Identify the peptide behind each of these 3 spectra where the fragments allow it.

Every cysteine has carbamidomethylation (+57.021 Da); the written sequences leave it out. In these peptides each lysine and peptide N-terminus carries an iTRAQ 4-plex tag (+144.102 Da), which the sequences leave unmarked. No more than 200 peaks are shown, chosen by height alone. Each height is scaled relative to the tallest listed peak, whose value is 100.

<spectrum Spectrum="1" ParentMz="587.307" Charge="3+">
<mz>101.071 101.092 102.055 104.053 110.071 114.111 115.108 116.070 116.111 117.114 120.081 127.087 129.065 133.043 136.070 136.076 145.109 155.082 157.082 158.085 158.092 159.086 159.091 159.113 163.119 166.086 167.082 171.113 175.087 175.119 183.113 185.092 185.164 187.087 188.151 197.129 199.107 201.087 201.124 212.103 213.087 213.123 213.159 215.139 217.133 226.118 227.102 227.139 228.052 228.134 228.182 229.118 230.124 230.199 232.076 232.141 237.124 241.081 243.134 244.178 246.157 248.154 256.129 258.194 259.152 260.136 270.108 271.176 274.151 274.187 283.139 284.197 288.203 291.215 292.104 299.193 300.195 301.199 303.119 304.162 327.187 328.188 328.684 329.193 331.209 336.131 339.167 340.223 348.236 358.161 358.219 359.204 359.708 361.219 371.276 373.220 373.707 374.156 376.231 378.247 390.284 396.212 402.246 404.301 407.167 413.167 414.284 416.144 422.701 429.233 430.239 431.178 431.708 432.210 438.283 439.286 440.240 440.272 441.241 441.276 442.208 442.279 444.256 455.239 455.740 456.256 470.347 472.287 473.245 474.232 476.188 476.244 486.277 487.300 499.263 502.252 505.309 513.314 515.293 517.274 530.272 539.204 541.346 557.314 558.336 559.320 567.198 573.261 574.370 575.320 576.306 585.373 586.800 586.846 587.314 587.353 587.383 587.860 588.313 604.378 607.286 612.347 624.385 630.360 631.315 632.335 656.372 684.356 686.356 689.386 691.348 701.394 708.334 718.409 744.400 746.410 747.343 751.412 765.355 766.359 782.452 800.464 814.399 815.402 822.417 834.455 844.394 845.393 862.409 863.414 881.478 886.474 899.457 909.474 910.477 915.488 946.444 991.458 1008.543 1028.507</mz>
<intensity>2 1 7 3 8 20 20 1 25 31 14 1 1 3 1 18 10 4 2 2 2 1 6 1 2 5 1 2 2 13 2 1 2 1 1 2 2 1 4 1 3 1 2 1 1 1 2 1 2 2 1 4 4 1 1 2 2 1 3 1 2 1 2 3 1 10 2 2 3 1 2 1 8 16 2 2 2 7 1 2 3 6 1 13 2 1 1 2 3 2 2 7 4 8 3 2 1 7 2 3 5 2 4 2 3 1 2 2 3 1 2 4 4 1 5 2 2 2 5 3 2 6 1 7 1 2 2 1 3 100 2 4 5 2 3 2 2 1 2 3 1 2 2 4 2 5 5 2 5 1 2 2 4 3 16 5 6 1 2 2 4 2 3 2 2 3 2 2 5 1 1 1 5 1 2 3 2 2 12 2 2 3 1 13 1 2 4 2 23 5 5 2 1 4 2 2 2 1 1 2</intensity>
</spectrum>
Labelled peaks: no assignments
ID: unidentified

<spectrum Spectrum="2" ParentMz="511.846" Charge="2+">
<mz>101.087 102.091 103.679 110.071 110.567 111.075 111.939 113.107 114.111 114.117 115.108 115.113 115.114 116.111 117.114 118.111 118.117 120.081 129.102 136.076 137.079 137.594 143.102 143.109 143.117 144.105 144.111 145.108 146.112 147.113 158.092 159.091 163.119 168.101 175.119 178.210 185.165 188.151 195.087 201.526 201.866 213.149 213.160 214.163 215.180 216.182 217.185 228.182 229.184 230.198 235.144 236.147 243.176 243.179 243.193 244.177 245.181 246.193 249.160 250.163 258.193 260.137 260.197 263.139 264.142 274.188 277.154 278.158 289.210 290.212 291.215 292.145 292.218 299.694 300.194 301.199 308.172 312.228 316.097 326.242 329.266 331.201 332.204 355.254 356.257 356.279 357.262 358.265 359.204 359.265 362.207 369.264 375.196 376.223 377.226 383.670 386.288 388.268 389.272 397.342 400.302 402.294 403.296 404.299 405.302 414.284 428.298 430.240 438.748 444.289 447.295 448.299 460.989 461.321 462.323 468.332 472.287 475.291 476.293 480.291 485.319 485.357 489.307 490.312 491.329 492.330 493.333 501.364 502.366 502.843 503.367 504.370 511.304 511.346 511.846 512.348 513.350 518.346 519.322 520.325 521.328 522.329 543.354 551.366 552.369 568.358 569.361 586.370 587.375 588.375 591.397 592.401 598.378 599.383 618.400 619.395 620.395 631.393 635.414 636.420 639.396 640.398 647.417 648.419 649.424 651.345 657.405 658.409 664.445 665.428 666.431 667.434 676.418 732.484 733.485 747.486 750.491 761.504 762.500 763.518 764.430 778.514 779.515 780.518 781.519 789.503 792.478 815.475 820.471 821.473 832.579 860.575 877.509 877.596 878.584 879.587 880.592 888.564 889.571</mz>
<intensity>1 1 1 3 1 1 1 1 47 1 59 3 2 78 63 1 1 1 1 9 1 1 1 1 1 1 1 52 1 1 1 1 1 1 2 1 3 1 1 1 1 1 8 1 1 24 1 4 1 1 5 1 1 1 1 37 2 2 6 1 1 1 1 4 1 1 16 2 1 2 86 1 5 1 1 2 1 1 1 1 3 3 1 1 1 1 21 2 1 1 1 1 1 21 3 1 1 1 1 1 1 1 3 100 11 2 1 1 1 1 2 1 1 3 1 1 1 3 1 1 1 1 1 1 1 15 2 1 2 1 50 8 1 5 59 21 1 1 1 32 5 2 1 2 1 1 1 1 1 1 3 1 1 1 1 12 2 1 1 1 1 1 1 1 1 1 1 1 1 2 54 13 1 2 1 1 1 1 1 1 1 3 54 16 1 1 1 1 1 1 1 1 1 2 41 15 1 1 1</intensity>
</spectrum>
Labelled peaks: no assignments
ID: no peptide assigned

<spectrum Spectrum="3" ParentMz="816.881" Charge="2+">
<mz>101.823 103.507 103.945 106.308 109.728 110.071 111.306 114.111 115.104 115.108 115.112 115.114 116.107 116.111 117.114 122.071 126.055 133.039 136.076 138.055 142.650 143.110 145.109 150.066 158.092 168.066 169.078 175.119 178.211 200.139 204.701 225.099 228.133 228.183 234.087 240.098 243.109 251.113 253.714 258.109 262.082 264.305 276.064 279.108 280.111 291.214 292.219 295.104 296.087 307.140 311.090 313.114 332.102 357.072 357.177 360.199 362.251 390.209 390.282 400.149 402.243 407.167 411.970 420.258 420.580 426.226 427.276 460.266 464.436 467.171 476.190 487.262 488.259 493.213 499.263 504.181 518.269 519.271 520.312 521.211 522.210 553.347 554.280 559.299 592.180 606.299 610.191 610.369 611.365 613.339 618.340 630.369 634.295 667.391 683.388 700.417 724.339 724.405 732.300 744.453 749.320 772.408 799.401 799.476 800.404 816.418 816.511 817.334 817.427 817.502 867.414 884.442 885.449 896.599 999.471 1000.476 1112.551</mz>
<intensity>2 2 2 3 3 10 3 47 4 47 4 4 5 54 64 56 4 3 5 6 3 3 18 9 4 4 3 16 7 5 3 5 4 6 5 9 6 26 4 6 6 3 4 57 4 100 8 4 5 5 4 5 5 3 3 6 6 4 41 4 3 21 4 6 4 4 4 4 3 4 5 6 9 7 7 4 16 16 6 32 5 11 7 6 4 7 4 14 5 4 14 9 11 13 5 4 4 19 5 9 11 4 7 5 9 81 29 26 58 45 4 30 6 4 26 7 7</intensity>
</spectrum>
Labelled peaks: no assignments
ID: no confident match

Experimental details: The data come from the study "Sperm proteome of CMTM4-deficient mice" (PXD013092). Material from Mus musculus was analysed. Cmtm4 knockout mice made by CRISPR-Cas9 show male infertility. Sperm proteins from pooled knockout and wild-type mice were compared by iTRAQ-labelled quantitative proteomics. Recorded for this sample: material: sperm; itraq mix: Cmtm4 knockout and wild type. Digestion of the proteins employed trypsin. The instrument used was Q Exactive.